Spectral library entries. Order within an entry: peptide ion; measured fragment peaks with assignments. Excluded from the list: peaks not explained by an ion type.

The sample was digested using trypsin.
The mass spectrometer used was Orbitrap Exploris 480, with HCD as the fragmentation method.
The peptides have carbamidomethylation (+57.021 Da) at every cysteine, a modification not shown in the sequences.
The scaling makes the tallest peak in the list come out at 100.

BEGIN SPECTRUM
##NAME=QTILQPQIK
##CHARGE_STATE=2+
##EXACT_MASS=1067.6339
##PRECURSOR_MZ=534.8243
|ProductMz|I(rel)|label|
|-----|-----|-----|
|129.102|100|y1-H2O|
|485.308|41|y4|
|147.113|37|y1|
|525.821|26|p-H2O^2|
|130.087|19|y1-NH3|
|726.450|17|y6|
|839.544|12|y7|
|101.071|12|a1|
|566.329|10|b5-H2O|
|212.103|9|b2-H2O|
|613.370|8|y5|
|230.114|7|b2|
END SPECTRUM
Est. probability: 99%